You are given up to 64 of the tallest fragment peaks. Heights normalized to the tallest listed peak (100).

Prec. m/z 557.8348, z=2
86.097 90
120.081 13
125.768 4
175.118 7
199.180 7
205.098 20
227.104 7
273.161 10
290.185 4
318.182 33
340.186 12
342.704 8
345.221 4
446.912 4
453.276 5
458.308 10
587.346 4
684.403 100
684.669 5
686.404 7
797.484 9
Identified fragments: 86.097 -> imm L/I; 120.081 -> imm F; 175.118 -> y1; 205.098 -> b2; 227.104 -> internal PE; 290.185 -> a3; 318.182 -> b3; 340.186 -> internal IPE; 342.704 -> y6++; 345.221 -> y3; 458.308 -> y4; 587.346 -> y5; 684.403 -> y6; 797.484 -> y7
Candidate: FGIIPELIGR
P(correct): 99%
Mods: none
Theoretical neutral mass: 1113.6546 Da
Mass error: +0.4 ppm
Backbone bonds with an ion: 7 of 9
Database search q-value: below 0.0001
Protein: ATP-dependent Clp protease ATP-binding subunit ClpX (clpX, P63791)
Order not fixed by the main ion series: F1-G2, I8-G9

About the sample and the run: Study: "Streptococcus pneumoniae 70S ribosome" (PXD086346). Origin (species): Streptococcus pneumoniae TIGR4. Purified 70S ribosomes were lysed in LDS buffer with nuclease. 20 µg of protein was run partway into a 10% Bis-Tris gel and Coomassie stained. Each lane was cut into three slices and digested with trypsin. LC-MS/MS on a Q Exactive HF. The sample: strain: TIGR4; material: purified 70S ribosome; extract: in-gel trypsin digest, three gel slices. The enzyme used for digestion was trypsin. Mass spectrometer used: Q Exactive HF.